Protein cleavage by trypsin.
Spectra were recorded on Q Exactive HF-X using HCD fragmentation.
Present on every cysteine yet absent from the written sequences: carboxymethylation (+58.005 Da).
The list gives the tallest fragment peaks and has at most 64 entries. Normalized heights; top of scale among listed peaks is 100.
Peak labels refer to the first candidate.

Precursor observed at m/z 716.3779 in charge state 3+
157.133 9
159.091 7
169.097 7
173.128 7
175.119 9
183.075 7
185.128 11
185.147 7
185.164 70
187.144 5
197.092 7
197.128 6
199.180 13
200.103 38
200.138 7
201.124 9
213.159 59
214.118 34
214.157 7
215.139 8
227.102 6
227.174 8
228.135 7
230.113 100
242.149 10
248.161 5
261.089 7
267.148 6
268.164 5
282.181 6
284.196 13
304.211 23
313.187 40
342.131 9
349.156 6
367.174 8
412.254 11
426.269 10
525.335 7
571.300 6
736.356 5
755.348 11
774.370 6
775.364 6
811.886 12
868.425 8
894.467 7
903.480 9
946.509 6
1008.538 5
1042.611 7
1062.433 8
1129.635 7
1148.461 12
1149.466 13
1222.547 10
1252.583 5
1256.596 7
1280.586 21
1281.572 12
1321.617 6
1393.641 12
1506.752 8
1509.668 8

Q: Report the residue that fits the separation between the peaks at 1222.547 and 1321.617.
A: With a residue mass of 99.068, valine (V) matches the gap of 99.070.

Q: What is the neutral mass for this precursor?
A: From (m/z − 1.00728) × 3 we get 2146.112 Da.

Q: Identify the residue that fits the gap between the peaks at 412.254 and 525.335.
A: Gap of 113.081 observed, consistent with residue mass 113.084 for leucine or isoleucine (L/I).

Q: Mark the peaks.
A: 185.164 -> a2 | 213.159 -> b2 | 230.113 -> y2 | 284.196 -> b3 | 313.187 -> internal LAQ | 349.156 -> y3-H2O | 367.174 -> y3 | 412.254 -> b4 | 426.269 -> internal LAQL | 525.335 -> b5 | 755.348 -> y13^2 | 811.886 -> y14^2 | 868.425 -> y15^2 | 946.509 -> y8 | 1222.547 -> y10 | 1321.617 -> y11 | 1509.668 -> y13

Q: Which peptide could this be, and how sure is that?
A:
- VLAQLLGMVCDVRPQVHPN (confidence 99%)

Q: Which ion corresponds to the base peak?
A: m/z 230.113 is y2: the last 2 residues (PN), charge 1+.

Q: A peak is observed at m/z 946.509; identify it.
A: For m/z 946.509, the assignment is y8: the last 8 residues (VRPQVHPN), charge 1+.

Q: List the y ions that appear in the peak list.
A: y2, y3, y8, y10, y11, y13, y14 and y15.